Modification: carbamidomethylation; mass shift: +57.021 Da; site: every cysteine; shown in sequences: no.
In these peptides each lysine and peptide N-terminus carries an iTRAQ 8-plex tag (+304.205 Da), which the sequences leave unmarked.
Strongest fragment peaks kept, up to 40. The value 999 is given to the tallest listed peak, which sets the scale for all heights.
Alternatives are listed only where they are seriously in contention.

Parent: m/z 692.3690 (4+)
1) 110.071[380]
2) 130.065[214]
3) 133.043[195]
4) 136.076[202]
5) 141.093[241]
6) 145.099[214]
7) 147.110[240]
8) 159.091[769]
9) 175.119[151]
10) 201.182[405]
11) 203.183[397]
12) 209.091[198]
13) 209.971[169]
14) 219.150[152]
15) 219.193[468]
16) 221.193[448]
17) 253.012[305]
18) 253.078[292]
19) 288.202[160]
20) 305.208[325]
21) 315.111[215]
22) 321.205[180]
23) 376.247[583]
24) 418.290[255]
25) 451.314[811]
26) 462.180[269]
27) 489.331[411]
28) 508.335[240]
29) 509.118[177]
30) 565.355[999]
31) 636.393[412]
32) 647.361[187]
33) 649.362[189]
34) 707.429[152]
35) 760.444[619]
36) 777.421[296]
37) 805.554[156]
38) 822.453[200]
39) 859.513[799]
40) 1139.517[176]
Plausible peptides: {"AICQWGFDDEANHLLLQK": "75%"}
Precursor neutral mass: 2765.447 Da
Interpreted peaks:
* 110.071 = imm H
* 133.043 = imm C(cam)
* 159.091 = imm W
* 376.247 = b1+
* 451.314 = y1+
* 489.331 = b2+
* 649.362 = b3+
* 777.421 = b4+
* 805.554 = y4+

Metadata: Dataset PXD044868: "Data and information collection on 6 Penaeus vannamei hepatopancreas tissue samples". The specimen is from Penaeus vannamei. The sample: material: hepatopancreas; treatment: white spot syndrome virus infection; time: 12 h post infection. The proteins had been digested by trypsin. The spectra were recorded on Q Exactive HF.